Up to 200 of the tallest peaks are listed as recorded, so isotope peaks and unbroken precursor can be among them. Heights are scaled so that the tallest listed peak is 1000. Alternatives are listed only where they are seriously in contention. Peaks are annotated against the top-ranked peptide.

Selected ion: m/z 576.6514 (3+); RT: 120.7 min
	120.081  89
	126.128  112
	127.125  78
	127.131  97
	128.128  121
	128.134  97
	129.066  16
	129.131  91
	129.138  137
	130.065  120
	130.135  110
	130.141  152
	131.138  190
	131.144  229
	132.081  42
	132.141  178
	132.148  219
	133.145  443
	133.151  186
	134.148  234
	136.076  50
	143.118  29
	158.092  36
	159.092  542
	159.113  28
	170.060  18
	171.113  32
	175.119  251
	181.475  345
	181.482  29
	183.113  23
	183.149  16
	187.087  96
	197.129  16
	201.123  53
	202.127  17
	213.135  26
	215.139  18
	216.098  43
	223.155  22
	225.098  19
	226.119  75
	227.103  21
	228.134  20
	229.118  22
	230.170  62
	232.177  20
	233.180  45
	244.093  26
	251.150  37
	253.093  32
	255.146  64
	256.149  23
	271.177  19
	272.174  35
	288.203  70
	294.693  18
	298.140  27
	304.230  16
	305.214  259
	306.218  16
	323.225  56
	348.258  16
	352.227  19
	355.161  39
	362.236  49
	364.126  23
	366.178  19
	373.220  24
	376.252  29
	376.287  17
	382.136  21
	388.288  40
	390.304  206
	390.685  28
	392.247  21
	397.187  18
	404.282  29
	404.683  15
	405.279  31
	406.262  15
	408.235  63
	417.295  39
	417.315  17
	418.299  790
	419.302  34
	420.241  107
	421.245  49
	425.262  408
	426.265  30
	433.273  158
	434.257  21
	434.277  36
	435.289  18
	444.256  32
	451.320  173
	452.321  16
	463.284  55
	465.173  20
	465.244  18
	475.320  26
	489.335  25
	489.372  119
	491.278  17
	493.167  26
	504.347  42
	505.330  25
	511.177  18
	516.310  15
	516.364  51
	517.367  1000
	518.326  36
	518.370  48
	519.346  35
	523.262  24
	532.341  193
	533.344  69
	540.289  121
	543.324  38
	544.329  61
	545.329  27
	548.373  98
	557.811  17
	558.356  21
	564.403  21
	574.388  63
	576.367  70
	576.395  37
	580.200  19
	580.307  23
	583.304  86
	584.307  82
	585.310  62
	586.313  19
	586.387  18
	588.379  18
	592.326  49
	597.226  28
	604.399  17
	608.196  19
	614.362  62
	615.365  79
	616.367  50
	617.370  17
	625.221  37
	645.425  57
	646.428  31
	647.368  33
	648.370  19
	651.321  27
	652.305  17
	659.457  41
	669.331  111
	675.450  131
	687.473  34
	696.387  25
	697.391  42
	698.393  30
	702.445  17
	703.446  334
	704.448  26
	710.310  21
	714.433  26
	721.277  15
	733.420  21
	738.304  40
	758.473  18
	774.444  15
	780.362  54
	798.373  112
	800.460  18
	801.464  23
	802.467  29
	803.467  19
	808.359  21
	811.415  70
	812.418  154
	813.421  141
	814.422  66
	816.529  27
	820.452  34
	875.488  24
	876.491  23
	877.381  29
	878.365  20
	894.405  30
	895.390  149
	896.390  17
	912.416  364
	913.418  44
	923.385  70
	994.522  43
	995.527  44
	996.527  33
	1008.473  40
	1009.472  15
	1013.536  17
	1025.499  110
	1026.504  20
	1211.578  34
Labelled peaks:
517.37 → b_2
418.30 → b_1
159.09 → imm. W
133.15 → reporter
425.26 → y_3
912.42 → y_7
703.45 → b_3
305.21 → cleaved tag
175.12 → y_1
134.15 → reporter
131.14 → reporter
132.15 → reporter
390.30 → a_1
131.14 → reporter
133.15 → reporter
132.14 → reporter
130.14 → reporter
895.39 → y_7-NH3
129.14 → reporter
675.45 → a_3
540.29 → y_4
128.13 → reporter
489.37 → a_2
798.37 → y_6
126.13 → reporter
669.33 → y_5
1025.50 → y_8
130.14 → reporter
128.13 → reporter
127.13 → reporter
129.13 → reporter
127.13 → reporter
288.20 → y_2
408.24 → y_3-NH3
780.36 → y_6-H2O
518.37 → b_2 isotope
913.42 → y_7 isotope
216.10 → NE-CO internal
1008.47 → y_8-NH3
251.15 → HL internal
158.09 → y_1-NH3
1211.58 → y_9
419.30 → b_1 isotope
253.09 → DH internal
894.41 → y_7-H2O
426.27 → y_3 isotope
390.69 → y_6-H2O(2+)
651.32 → y_5-H2O
816.53 → b_4
213.14 → y_3(2+)
704.45 → b_3 isotope
244.09 → NE internal
523.26 → y_4-NH3
364.13 → EDH-H2O internal
223.16 → HL-CO internal
382.14 → EDH internal
1026.50 → y_8 isotope
228.13 → IN internal
271.18 → y_2-NH3
366.18 → DHL internal
225.10 → DH-CO internal
511.18 → EEDH internal
896.39 → y_7-NH3 isotope
652.31 → y_5-NH3
306.22 → cleaved tag isotope
1009.47 → y_8-NH3 isotope
Candidate peptides:
#1 (tmtpro)-LVWINEEDHLR: confident
Molecular formula: C72[13C]7H123N19[15N]2O22
Monoisotopic mass: 1726.9327 Da
Mass error: -0.2 ppm
Intensity explained: 60%
Backbone bonds with an ion: 10 of 10
Termini: one end was not made by the enzyme
Stretches of unproven order: none

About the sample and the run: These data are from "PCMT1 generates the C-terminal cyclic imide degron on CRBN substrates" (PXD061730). The study's record names Homo sapiens and Mus musculus. For digestion, trypsin was used. Instrument = Orbitrap Eclipse; fragmentation = HCD.